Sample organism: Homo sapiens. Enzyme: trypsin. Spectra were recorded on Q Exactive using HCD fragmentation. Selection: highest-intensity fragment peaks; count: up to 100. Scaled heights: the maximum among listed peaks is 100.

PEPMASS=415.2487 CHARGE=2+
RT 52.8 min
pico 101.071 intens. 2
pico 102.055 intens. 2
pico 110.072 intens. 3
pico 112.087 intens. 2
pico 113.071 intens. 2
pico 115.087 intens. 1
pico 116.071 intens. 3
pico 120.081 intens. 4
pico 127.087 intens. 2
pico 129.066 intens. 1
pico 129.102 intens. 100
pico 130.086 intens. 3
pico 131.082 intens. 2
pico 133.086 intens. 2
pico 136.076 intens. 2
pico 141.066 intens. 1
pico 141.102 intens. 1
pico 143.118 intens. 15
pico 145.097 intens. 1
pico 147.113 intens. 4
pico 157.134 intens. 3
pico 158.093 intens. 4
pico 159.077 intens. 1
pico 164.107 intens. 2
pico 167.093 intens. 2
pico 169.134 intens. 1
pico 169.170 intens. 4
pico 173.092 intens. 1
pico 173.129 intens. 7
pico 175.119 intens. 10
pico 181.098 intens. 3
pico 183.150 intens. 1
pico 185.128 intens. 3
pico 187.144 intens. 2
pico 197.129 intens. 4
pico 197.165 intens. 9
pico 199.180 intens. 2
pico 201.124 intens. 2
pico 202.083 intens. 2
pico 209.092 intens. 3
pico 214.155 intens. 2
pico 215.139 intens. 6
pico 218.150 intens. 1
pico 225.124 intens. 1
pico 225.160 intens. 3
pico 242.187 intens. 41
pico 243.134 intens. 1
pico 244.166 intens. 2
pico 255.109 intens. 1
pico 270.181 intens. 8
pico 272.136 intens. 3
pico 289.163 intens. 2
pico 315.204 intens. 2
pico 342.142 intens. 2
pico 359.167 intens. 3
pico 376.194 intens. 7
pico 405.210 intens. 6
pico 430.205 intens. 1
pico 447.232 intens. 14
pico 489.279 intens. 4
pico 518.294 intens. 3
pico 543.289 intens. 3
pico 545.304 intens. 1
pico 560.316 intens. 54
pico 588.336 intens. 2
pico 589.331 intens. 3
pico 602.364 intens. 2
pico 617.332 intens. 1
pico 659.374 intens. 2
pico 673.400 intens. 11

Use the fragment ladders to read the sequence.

The precursor ion at m/z 415.2487 carries charge 2+, so its neutral mass is 828.483 Da.

In the y series, reading runs from the C-terminus and begins at water plus a proton (19.018):
y1 175.119: +156.101 = R
y2 289.163: +114.044 = N
y3 376.194: +87.031 = S
y4 447.232: +71.038 = A
y5 560.316: +113.084 = L/I
y6 673.400: +113.084 = L/I
Spacing between the final y ion and MH+: 156.09 = V with the terminal +57.02

The matching peptide is (cam)-VILASNR; 828.482 Da is its calculated mass. The ladders do not distinguish L from I.

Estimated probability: 90%
Annotated peaks: {"112.087": "immonium R-NH3", "129.102": "a1", "131.082": "AS-CO internal", "141.066": "AS-H2O internal", "157.134": "LA-CO internal", "158.093": "y1-NH3", "159.077": "AS internal", "175.119": "y1", "185.128": "LA internal", "202.083": "SN internal", "242.187": "a2", "270.181": "b2", "272.136": "y2-NH3", "289.163": "y2", "359.167": "y3-NH3", "376.194": "y3", "430.205": "y4-NH3", "447.232": "y4", "543.289": "y5-NH3", "560.316": "y5", "673.400": "y6"}